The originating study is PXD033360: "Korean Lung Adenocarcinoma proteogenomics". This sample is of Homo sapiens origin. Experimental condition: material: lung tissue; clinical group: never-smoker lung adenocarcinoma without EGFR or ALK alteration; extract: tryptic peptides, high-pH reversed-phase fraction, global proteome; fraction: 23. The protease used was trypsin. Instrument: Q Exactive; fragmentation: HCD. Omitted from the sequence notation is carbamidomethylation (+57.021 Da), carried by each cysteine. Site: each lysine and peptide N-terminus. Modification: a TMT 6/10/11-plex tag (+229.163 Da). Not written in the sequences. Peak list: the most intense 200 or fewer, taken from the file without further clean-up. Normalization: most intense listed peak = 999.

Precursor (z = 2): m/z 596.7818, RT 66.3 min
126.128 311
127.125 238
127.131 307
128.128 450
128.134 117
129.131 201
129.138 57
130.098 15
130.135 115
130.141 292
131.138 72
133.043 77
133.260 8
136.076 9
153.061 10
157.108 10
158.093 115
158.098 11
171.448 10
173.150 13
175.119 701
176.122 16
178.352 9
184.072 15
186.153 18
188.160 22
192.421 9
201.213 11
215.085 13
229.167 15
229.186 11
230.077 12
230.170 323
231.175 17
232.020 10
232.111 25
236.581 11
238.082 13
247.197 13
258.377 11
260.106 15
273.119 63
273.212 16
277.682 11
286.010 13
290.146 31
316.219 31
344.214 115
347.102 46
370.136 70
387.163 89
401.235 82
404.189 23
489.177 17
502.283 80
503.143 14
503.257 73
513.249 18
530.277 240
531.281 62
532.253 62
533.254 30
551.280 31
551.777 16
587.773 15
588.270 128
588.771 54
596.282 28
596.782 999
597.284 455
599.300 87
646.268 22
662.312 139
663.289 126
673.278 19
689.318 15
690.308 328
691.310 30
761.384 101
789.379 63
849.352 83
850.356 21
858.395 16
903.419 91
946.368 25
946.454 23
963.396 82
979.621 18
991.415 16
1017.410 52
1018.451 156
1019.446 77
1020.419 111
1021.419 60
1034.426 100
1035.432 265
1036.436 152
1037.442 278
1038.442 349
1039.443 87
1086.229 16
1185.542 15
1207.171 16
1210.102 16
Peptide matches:
1) NGECVNDR (0.99)
Modifications: only the fixed ones
Mass error: -1.2 ppm
Explained intensity: 76%
Cleavages seen: 7 of 7
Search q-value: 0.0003
Protein: Fibrillin-1 (FBN1, P35555)
Residues: 2415-2422
Explained peaks: 175.119 -> y1; 290.146 -> y2; 404.189 -> y3; 503.257 -> y4; 663.289 -> y5; 849.352 -> y7; 344.214 -> b1; 401.235 -> b2; 530.277 -> b3; 690.308 -> b4; 789.379 -> b5; 903.419 -> b6; 1018.451 -> b7; 157.108 -> y1-H2O; 158.093 -> y1-NH3; 273.119 -> y2-NH3; 387.163 -> y3-NH3; 646.268 -> y5-NH3; 513.249 -> b3-NH3; 673.278 -> b4-NH3; 316.219 -> a1; 502.283 -> a3; 662.312 -> a4; 761.384 -> a5; 587.773 -> precursor-H2O++; 588.270 -> precursor-NH3++; 596.782 -> precursor++; 230.077 -> int(ND); 232.111 -> int(CV-CO); 260.106 -> int(CV); 347.102 -> int(GEC); 489.177 -> int(CVND); 133.043 -> C(cam) immonium; 230.170 -> intact tag; 126.128 -> reporter; 127.125 -> reporter; 127.131 -> reporter; 128.128 -> reporter; 128.134 -> reporter; 129.131 -> reporter; 129.138 -> reporter; 130.135 -> reporter; 130.141 -> reporter; 131.138 -> reporter; 176.122 -> y1 isotope; 231.175 -> intact tag isotope; 531.281 -> b3 isotope; 588.771 -> precursor-NH3++ isotope; 597.284 -> precursor++ isotope; 691.310 -> b4 isotope; 850.356 -> y7 isotope; 1019.446 -> b7 isotope